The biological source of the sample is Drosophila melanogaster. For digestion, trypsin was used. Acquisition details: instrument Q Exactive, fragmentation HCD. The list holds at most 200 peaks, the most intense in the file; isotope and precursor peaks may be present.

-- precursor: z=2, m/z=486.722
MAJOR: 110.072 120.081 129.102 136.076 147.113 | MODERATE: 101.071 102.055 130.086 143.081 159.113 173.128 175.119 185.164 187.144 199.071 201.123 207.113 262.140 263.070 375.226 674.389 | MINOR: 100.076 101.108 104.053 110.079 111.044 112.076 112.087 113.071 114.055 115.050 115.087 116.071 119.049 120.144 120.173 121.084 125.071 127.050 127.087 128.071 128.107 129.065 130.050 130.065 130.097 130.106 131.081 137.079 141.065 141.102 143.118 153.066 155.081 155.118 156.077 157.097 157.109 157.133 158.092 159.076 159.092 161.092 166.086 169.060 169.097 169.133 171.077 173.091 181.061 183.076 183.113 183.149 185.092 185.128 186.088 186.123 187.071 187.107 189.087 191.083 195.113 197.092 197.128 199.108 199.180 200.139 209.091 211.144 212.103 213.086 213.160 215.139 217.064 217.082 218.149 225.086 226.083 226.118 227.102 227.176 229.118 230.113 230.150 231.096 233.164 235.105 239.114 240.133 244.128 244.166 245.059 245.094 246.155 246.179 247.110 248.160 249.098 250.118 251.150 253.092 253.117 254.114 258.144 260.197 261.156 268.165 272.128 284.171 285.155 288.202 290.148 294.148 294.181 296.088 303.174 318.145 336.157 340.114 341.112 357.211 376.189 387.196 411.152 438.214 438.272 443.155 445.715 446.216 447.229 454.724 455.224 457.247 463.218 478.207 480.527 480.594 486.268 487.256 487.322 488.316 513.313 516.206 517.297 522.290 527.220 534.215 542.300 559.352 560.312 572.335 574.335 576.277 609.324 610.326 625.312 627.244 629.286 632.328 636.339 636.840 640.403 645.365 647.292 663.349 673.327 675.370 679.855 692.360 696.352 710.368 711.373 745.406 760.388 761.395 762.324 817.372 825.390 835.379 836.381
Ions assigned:
147.11: y1
262.14: y2
375.23: y3
522.29: y4
609.32: y5
710.37: y6
825.39: y7
263.07: b2
129.10: y1-H2O
130.09: y1-NH3
244.13: y2-H2O
357.21: y3-H2O
692.36: y6-H2O
199.07: b2-CH4SO
245.06: b2-H2O
534.22: b5-CH4SO
454.72: precursor-CH4SO 2+
478.21: precursor-NH3 2+
318.15: int TSF-H2O
336.16: int TSF
376.19: int FID
463.22: int SFID
101.11: imm. K
104.05: imm. M
120.08: imm. F
121.08: imm. F iso1
455.22: precursor-CH4SO 2+ iso1
610.33: y5 iso1
711.37: y6 iso1
First choice: M[+15.9949]DTSFIDK 0.99
Chemical formula: C41H65N9O16S
Calculated mass: 971.4270 Da
Bonds covered: 7 of 7
From protein: RE70333p (cg1316, Q9VZE4)